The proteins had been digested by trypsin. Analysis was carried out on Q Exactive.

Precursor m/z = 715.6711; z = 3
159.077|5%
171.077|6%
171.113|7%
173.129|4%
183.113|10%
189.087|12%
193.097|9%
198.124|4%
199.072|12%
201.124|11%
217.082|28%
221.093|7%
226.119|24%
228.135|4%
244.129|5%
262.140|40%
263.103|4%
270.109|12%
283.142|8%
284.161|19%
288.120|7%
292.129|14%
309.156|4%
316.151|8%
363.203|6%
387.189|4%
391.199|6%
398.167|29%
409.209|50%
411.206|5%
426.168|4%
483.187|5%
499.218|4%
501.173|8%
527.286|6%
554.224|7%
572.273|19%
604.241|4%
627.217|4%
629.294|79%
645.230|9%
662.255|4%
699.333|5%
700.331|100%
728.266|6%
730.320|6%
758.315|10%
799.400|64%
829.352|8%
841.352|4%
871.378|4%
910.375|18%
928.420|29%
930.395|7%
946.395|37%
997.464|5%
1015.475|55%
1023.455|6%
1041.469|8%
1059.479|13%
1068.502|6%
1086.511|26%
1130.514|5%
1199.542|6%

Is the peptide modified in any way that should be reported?
The answer is no.

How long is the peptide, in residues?
Number of residues: 21.

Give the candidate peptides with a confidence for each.
LSTPQGDCSGLASEVAGYFDK, 0.99

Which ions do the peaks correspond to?
y2 = 262.140 | y3 = 409.209 | y4 = 572.273 | y5 = 629.294 | y6 = 700.331 | y7 = 799.400 | y9 = 1015.475 | y10 = 1086.511 | b2 = 201.124 | b5 = 527.286 | b7 = 699.333 | b10 = 946.395 | b11 = 1059.479 | b12 = 1130.514 | y2-H2O = 244.129 | y3-H2O = 391.199 | y9-H2O = 997.464 | y10-H2O = 1068.502 | b2-H2O = 183.113 | b3-H2O = 284.161 | b11-H2O = 1041.469 | b13-H2O = 1199.542 | a2 = 173.129 | internal-AS = 159.077 | internal-ST-H2O = 171.077 | internal-GL = 171.113 | internal-ST = 189.087 | internal-GY-CO = 193.097 | internal-PQ-CO = 198.124 | internal-SE-H2O = 199.072 | internal-SE = 217.082 | internal-GY = 221.093 | internal-PQ = 226.119 | internal-VAG = 228.135 | internal-FD = 263.103 | internal-ASE-H2O = 270.109 | internal-PQG = 283.142 | internal-ASE = 288.120 | internal-AGY = 292.129 | internal-SEV = 316.151 | internal-ASEV = 387.189 | internal-PQGD = 398.167 | internal-YFD = 426.168 | internal-GYFD = 483.187 | internal-PQGDC = 501.173

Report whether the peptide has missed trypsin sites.
Count: 0.

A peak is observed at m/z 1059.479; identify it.
mz=1059.479; ion=b11; description=the first 11 residues (LSTPQGDCSGL), charge 1+